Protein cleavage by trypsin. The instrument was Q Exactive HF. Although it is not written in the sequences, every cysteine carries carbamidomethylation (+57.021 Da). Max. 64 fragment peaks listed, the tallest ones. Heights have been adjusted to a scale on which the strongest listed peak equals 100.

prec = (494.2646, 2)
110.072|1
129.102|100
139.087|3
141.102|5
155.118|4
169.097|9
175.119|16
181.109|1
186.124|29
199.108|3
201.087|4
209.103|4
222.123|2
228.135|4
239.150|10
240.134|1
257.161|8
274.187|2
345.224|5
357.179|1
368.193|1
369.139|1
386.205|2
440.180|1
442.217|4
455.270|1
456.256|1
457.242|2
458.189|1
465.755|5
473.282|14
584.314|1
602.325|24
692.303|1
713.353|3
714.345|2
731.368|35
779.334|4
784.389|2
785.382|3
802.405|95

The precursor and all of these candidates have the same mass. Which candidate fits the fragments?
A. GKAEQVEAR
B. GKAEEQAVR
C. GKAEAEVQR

Candidate B, GKAEEQAVR. For the b and y ions, the match counts are 8 for A, 12 for B and 9 for C.

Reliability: 99%
Fragment annotation:
* 802.405 = y7
* 731.368 = y6
* 186.124 = b2
* 602.325 = y5
* 175.119 = y1
* 473.282 = y4
* 239.150 = b3-H2O
* 169.097 = b2-NH3
* 257.161 = b3
* 345.224 = y3
* 465.755 = y8++
* 201.087 = internal AE
* 713.353 = y6-H2O
* 785.382 = y7-NH3
* 457.242 = y8-NH3++
* 386.205 = b4
* 714.345 = b7
* 784.389 = y7-H2O
* 274.187 = y2
* 240.134 = b3-NH3
* 458.189 = internal AEEQ
* 456.256 = y4-NH3
* 357.179 = y6-H2O++
* 455.270 = y4-H2O
* 368.193 = b4-H2O
* 584.314 = y5-H2O